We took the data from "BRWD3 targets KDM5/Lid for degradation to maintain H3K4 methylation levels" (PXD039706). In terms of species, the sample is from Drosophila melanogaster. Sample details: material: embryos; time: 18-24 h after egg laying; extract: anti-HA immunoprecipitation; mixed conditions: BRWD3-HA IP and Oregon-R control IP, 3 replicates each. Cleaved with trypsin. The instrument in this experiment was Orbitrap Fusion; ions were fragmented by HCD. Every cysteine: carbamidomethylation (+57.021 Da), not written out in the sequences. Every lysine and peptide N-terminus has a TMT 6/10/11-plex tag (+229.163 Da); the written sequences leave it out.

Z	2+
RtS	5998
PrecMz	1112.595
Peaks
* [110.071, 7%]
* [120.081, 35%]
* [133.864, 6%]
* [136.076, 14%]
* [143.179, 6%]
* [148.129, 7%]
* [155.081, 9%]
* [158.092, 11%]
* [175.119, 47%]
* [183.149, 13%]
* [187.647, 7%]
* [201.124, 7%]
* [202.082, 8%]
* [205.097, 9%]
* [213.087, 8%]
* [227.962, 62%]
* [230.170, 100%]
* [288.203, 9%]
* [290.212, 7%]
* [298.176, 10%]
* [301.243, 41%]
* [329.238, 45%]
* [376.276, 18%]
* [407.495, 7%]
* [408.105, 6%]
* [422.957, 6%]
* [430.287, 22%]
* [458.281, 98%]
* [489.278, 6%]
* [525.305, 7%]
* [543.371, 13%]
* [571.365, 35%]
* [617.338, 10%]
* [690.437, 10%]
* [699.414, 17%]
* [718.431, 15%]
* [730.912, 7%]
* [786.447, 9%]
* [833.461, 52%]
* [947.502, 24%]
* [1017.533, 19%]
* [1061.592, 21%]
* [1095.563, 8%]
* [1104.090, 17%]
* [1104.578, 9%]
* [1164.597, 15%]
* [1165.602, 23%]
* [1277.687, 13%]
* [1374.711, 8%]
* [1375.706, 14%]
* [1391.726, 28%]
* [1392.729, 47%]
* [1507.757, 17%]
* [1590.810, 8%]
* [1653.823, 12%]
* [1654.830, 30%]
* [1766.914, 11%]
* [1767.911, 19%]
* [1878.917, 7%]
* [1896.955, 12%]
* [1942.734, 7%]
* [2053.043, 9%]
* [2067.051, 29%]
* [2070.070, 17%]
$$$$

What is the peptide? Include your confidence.
VEIFDNLFGSSSPISNIR
Match probability: 0.99

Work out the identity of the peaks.
- 120.08: Imm-F
- 158.09: y1-NH3
- 175.12: y1
- 201.12: int IS
- 202.08: int SN
- 205.10: int FG
- 230.17: cleaved tag
- 288.20: y2
- 298.18: int SPI
- 301.24: a1
- 329.24: b1
- 430.29: a2
- 458.28: b2
- 489.28: y4
- 525.31: int PISNI
- 543.37: a3
- 571.37: b3
- 690.44: a4
- 699.41: y6
- 718.43: b4
- 786.45: y7
- 833.46: b5
- 947.50: b6
- 1017.53: y10
- 1104.09: precursor-NH3^2
- 1164.60: y11
- 1277.69: y12
- 1374.71: y13-NH3
- 1391.73: y13
- 1392.73: y13 isotope
- 1507.76: b12-H2O
- 1653.82: y15
- 1766.91: y16
- 1767.91: y16 isotope
- 1878.92: y17-NH3